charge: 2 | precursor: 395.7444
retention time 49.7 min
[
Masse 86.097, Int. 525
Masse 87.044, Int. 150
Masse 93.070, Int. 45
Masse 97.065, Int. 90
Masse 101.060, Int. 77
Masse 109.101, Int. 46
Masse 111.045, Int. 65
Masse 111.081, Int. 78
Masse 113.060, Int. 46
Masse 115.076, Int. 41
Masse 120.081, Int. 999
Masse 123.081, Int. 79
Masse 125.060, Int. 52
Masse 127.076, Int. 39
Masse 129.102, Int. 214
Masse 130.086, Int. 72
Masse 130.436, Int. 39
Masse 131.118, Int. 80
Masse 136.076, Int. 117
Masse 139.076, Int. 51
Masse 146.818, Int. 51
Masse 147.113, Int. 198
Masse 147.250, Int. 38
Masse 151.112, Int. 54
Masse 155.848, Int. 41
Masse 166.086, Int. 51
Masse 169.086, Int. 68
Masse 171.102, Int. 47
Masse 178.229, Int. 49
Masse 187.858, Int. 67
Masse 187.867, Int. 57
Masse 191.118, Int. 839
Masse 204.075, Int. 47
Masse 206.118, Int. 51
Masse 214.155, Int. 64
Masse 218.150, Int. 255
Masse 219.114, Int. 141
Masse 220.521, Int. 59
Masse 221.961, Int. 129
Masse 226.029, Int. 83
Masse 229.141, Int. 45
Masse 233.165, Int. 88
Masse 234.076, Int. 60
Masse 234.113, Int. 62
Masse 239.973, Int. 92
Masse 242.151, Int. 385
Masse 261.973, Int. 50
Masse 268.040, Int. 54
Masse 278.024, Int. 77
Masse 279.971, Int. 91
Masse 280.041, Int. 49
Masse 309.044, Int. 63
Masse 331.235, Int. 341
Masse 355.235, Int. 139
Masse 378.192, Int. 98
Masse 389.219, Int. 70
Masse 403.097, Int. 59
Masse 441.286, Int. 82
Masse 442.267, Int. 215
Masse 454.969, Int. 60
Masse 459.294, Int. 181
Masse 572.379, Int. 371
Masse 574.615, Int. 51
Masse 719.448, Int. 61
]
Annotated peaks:
147.113 → y_1+ +K
218.150 → y_2+ +A
331.235 → y_3+ +L
459.294 → y_4+ +Q
572.379 → y_5+ +I
719.448 → y_6+ +F
219.114 → b_2+ +AF
129.102 → y_1-H2O+
130.086 → y_1-NH3+
441.286 → y_4-H2O+
442.267 → y_4-NH3+
191.118 → a_2+
214.155 → int(IQ-CO)
242.151 → int(IQ)
355.235 → int(IQL)
389.219 → int(FIQ)
86.097 → immonium L/I
120.081 → immonium F
Sequences that fit:
1. AFIQLAK (prob. 99%)
Modified residues: none
Molecular formula: C38H63N9O9
Calculated monoisotopic mass: 789.4749 Da
Precursor error: -0.8 ppm
Bonds covered: 6 of 6
Protein match: DNA helicase (PBANKA_0803100, A0A509AJ17)
Residues: 643-649
Neutral mass: 789.474 Da

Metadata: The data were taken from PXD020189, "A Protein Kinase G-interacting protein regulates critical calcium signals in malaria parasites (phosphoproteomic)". Organism: Plasmodium berghei ANKA. Experimental condition: strain: ANKA. Proteolytic enzyme: trypsin. Note that the instrument was Orbitrap Fusion Lumos.